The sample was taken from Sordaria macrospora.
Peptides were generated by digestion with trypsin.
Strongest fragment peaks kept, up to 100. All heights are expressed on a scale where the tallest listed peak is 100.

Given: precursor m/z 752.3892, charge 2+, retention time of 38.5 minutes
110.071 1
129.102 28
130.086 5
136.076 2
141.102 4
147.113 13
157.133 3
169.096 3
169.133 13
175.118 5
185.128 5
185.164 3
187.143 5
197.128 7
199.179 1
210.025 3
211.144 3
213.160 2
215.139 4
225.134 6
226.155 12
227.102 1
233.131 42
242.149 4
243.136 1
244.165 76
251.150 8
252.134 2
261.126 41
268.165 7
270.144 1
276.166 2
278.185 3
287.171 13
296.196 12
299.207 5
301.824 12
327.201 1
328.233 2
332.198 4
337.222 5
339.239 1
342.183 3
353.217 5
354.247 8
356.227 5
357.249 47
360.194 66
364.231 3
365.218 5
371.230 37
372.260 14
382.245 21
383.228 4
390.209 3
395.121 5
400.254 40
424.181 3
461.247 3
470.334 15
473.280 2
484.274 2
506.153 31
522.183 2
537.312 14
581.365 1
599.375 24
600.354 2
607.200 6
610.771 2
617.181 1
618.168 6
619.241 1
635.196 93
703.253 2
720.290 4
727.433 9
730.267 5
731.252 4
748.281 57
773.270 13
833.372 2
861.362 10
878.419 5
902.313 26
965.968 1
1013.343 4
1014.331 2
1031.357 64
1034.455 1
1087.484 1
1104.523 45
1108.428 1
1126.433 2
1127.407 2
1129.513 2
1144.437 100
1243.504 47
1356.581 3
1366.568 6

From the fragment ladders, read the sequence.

Precursor at m/z 752.3892 and 2+, hence neutral mass 1502.764 Da.

The y ladder begins at 19.018 (water plus a proton) and is read from the C-terminus:
y1 147.113: +128.095 = K
y2 244.165: +97.052 = P
y3 357.249: +113.084 = L/I
y4 470.334: +113.085 = L/I
y5 599.375: +129.041 = E
y6 727.433: +128.058 = Q
y7 878.419: +150.986 = C(+47.98)
y9 1104.523: +226.104 = tentatively E + P, order unknown
Intact peptide (MH+) less the final y ion: 399.25 = residues not identified by this step

Starting from a proton (1.007), the b series reads from the N-terminus:
b ion 287.171: +286.164 = residues not identified by this step
b ion 400.254: +113.083 = L/I

Result: [gap 286.164]L[gap 226.104]C[+47.9847]QELLPK, incomplete where a mass is shown. L stands for leucine or isoleucine, which have the same mass.

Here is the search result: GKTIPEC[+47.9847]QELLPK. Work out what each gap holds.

286.164 = GKT (calculated 286.164)
226.104 = PE (calculated 226.095)
Calculated mass 1502.765 Da; observed 1502.764 Da.

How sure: very likely, 90%
Fragment assignments:
ion	m/z
y1-H2O	129.10
y1-NH3	130.09
y1	147.11
b2-NH3	169.10
y2-H2O	226.16
y2	244.17
b3-NH3	270.14
b3	287.17
y3-H2O	339.24
y3	357.25
a4	372.26
b4-H2O	382.25
b4-NH3	383.23
b4	400.25
y4	470.33
internal QELL	484.27
internal PEC[+47.9847]Q	506.15
internal C[+47.9847]QEL	522.18
y5-H2O	581.37
y5	599.38
internal PEC[+47.9847]QE	635.20
y6	727.43
internal PEC[+47.9847]QEL	748.28
y7	878.42
y9	1104.52
b10-H2O	1129.51